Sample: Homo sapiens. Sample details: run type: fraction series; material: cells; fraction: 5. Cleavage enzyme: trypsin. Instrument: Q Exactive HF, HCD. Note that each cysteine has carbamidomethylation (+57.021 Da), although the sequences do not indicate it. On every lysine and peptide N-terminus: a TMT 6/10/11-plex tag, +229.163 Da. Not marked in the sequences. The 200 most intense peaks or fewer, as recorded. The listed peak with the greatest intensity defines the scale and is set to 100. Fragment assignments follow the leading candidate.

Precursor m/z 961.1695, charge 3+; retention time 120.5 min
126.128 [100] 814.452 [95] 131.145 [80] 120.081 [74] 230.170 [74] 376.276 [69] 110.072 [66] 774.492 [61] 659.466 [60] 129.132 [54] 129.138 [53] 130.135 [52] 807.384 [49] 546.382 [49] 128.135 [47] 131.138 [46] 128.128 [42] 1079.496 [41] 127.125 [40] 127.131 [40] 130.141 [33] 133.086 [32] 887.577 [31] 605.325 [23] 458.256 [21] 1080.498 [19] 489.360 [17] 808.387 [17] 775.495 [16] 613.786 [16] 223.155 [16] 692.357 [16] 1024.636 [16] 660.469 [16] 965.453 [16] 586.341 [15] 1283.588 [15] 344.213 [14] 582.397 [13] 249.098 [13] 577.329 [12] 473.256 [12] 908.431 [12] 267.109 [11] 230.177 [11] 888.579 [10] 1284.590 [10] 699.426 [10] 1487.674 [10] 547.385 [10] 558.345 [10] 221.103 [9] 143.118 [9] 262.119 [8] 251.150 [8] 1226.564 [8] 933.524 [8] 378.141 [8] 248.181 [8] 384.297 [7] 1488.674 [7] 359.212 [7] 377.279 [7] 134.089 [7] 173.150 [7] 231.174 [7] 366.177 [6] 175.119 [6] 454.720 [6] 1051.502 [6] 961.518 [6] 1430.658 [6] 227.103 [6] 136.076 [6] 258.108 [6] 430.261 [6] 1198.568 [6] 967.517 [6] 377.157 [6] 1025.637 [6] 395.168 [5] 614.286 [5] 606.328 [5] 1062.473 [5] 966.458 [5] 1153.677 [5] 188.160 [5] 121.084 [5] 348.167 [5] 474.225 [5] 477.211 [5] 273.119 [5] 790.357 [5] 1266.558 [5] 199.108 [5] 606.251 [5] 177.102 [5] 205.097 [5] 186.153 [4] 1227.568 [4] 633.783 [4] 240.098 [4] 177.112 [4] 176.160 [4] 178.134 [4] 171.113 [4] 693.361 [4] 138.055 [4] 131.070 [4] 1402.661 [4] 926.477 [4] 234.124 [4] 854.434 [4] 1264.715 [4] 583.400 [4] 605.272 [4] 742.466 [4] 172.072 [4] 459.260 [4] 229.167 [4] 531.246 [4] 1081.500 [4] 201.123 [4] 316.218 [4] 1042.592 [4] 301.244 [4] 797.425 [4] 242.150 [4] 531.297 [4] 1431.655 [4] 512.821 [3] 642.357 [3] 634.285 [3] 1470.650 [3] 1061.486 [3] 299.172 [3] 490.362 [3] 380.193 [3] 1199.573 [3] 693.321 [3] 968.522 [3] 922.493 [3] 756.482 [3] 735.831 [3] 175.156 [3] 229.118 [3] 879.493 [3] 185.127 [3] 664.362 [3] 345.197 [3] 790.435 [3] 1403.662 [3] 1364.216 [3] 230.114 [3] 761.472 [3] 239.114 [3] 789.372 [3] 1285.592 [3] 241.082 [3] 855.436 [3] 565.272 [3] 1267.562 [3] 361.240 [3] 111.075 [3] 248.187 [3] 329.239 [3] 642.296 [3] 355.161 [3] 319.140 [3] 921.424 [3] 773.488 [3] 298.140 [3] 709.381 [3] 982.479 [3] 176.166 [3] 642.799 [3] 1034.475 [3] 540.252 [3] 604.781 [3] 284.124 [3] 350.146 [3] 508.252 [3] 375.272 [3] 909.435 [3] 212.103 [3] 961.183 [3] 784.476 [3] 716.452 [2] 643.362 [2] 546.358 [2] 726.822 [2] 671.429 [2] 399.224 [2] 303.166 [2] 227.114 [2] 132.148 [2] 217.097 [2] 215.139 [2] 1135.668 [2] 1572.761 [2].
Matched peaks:
m/z 376.28: y1
m/z 489.36: y2
m/z 546.38: y3
m/z 659.47: y4
m/z 774.49: y5
m/z 887.58: y6
m/z 1024.64: y7
m/z 512.82: y7(2+)
m/z 1153.68: y8
m/z 344.21: b1
m/z 458.26: b2
m/z 605.33: b3
m/z 692.36: b4
m/z 807.38: b5
m/z 908.43: b6
m/z 965.45: b7
m/z 1079.50: b8
m/z 1226.56: b9
m/z 1283.59: b10
m/z 1430.66: b11
m/z 1487.67: b12
m/z 756.48: y5-H2O
m/z 1135.67: y8-H2O
m/z 1264.72: y9-NH3
m/z 789.37: b5-H2O
m/z 790.36: b5-NH3
m/z 1061.49: b8-H2O
m/z 1062.47: b8-NH3
m/z 1266.56: b10-NH3
m/z 1470.65: b12-NH3
m/z 316.22: a1
m/z 430.26: a2
m/z 577.33: a3
m/z 664.36: a4
m/z 1051.50: a8
m/z 1198.57: a9
m/z 1402.66: a11
m/z 143.12: internal GI-CO
m/z 171.11: internal GI
m/z 172.07: internal GN
m/z 177.10: internal FG-CO
m/z 201.12: internal ID-CO
m/z 205.10: internal FG
m/z 223.16: internal HI-CO
m/z 229.12: internal ID
m/z 230.11: internal QE-CO
m/z 234.12: internal NF-CO
m/z 239.11: internal EH-CO
m/z 240.10: internal QE-H2O
m/z 242.15: internal IQ
m/z 249.10: internal EH-H2O
m/z 251.15: internal HI
m/z 258.11: internal QE
m/z 262.12: internal NF
m/z 267.11: internal EH
m/z 273.12: internal TGN
m/z 299.17: internal GIQ
m/z 319.14: internal GNF
m/z 366.18: internal HID
m/z 377.16: internal QEH-H2O
m/z 380.19: internal EHI
m/z 395.17: internal QEH
m/z 399.22: internal IDLG
m/z 508.25: internal IQEH
m/z 110.07: Imm-H
m/z 120.08: Imm-F
m/z 230.17: cleaved tag
m/z 126.13: reporter
m/z 127.13: reporter
m/z 127.13: reporter
m/z 128.13: reporter
m/z 128.14: reporter
m/z 129.13: reporter
m/z 129.14: reporter
m/z 130.14: reporter
m/z 130.14: reporter
m/z 131.14: reporter
m/z 131.15: reporter
m/z 111.08: Imm-H iso1
m/z 121.08: Imm-F iso1
m/z 132.15: reporter iso1
m/z 231.17: cleaved tag iso1
m/z 377.28: y1 iso1
m/z 459.26: b2 iso1
m/z 490.36: y2 iso1
m/z 547.39: y3 iso1
m/z 606.33: b3 iso1
m/z 660.47: y4 iso1
m/z 693.36: b4 iso1
m/z 775.50: y5 iso1
m/z 808.39: b5 iso1
m/z 888.58: y6 iso1
m/z 909.44: b6 iso1
m/z 966.46: b7 iso1
m/z 1025.64: y7 iso1
m/z 1080.50: b8 iso1
m/z 1081.50: b8 iso2
m/z 1199.57: a9 iso1
m/z 1227.57: b9 iso1
m/z 1267.56: b10-NH3 iso1
m/z 1284.59: b10 iso1
m/z 1285.59: b10 iso2
m/z 1403.66: a11 iso1
m/z 1431.66: b11 iso1
m/z 1488.67: b12 iso1
Matches: {"NNFSDTGNFGFGIQEHIDLGIK": "99%"}
Modified residues: only the fixed ones; Elemental formula: C124[13C]8H199N31[15N]2O39; Theoretical neutral mass: 2880.4812 Da; Explained intensity: 76%; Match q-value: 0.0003; Protein match: Large ribosomal subunit protein uL5 (RPL11, P62913); Organism: Homo sapiens; Stretches of unproven order: I13-Q14